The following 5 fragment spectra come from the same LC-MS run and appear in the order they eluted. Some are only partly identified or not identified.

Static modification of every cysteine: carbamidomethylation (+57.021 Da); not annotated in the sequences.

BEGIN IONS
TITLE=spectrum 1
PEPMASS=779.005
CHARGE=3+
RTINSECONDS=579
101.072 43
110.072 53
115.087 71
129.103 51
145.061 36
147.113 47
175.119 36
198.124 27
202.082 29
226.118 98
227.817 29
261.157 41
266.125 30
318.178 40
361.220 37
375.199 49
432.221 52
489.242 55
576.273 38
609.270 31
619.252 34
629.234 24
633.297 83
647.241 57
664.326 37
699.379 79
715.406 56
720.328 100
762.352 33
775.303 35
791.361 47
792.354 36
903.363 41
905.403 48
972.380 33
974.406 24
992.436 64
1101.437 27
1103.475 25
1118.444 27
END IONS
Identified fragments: 147.113 = y1, 261.157 = y3, 318.178 = y4, 375.199 = y5, 432.221 = y6, 489.242 = y7, 576.273 = y8, 633.297 = y9, 720.328 = y10, 791.361 = y11, 905.403 = y12, 992.436 = y13, 609.270 = y15^2+, 145.061 = b2, 647.241 = b6, 775.303 = b7, 903.363 = b8, 1118.444 = b10, 129.103 = y1-18, 1103.475 = y14-17, 629.234 = b6-18, 972.380 = b9-18, 1101.437 = b10-17, 198.124 = internal QP-28, 202.082 = internal SN, 226.118 = internal QP, 266.125 = internal HQ, 101.072 = imm(Q), 110.072 = imm(H)
First choice: SGDSYHQQSQPQSNASGSGGGGGGK - near certain, 99%

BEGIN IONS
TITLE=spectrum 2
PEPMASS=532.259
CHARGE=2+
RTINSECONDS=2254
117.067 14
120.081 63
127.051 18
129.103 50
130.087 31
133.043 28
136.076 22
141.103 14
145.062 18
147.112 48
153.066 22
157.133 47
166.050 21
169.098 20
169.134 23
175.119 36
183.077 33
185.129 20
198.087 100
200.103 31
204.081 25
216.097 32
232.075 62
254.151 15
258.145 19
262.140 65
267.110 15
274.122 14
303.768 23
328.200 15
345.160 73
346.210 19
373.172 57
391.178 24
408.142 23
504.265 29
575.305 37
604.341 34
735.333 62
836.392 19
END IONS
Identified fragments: 147.112 = y1, 262.140 = y2, 391.178 = y3, 504.265 = y4, 575.305 = y5, 735.333 = y6, 145.062 = b2, 216.097 = b3, 129.103 = y1-18, 130.087 = y1-17, 373.172 = y3-18, 127.051 = b2-18, 198.087 = b3-18, 117.067 = a2, 157.133 = internal AL-28, 185.129 = internal AL, 204.081 = internal CA-28, 232.075 = internal CA, 274.122 = internal LC, 345.160 = internal ALC, 133.043 = imm(C(cam))
First choice: GSALCALEDK - near certain, 99%

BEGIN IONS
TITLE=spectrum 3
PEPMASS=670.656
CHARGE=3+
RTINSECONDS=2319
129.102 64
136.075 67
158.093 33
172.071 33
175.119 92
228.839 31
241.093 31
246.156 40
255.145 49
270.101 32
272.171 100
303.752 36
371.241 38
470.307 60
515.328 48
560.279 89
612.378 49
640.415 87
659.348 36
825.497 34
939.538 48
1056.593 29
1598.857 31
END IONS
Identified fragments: 175.119 = y1, 272.171 = y2, 371.241 = y3, 470.307 = y4, 640.415 = y6, 825.497 = y9, 939.538 = y11, 172.071 = b3, 158.093 = y1-17, 255.145 = y2-17
First choice: GGGGGGGGGGGGGGGSGAGGGGAAVVVPR - very likely, 90%

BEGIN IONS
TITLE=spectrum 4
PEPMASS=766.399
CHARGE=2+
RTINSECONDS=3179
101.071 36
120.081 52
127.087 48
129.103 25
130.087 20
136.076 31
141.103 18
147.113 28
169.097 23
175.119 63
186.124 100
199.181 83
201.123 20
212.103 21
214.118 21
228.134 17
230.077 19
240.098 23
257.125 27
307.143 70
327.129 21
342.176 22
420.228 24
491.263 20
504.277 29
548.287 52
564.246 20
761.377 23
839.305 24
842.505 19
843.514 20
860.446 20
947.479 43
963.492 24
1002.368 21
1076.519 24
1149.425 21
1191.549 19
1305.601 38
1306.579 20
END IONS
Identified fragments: 147.113 = y1, 307.143 = y2, 420.228 = y3, 491.263 = y4, 548.287 = y5, 963.492 = y9, 214.118 = b2, 342.176 = b3, 129.103 = y1-18, 130.087 = y1-17, 186.124 = a2, 101.071 = imm(Q)
First choice: NVQQVTNSIGALCK - near certain, 99%
Likely interfering peptide: IINDESVQESLER, charge 2, m/z 766.38; its peaks: 175.119 = y1, 504.277 = y4, 761.377 = y6, 860.446 = y7, 947.479 = y8, 1076.519 = y9, 1191.549 = y10

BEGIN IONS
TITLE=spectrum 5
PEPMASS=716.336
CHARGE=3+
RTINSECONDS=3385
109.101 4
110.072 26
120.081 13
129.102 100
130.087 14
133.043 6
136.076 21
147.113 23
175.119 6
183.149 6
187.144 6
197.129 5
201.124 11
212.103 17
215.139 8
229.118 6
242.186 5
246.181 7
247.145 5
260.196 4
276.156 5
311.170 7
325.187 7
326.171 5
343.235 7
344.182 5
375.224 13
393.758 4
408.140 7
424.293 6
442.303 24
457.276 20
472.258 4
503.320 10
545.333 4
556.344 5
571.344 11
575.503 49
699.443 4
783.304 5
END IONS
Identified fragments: 147.113 = y1, 246.181 = y2, 457.276 = y4, 556.344 = y5, 129.102 = y1-18, 130.087 = y1-17, 311.170 = internal VPN, 408.140 = internal YED, 110.072 = imm(H), 133.043 = imm(C(cam)), 136.076 = imm(Y)
First choice: KYEDICPSTHNMDVPNVK - toss-up, 60% or something else - toss-up, 40%

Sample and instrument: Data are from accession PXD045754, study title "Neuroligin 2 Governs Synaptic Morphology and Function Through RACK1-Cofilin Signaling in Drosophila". Derived from Drosophila melanogaster. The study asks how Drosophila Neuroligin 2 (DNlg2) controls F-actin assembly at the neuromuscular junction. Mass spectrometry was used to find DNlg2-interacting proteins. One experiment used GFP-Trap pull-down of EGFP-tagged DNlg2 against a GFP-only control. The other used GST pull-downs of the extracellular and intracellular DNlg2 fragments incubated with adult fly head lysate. Pull-down of protein complexes from Drosophila adult head lysates with GFP-Trap agarose or GST antibody plus Protein A/G agarose; trypsin digestion; LC-MS/MS on Q Exactive; searched against UniProt Drosophila proteins. The sample: extract: affinity pull-down. Digestion of the proteins employed trypsin. Mass spectrometer: Q Exactive. Fragmentation method: HCD.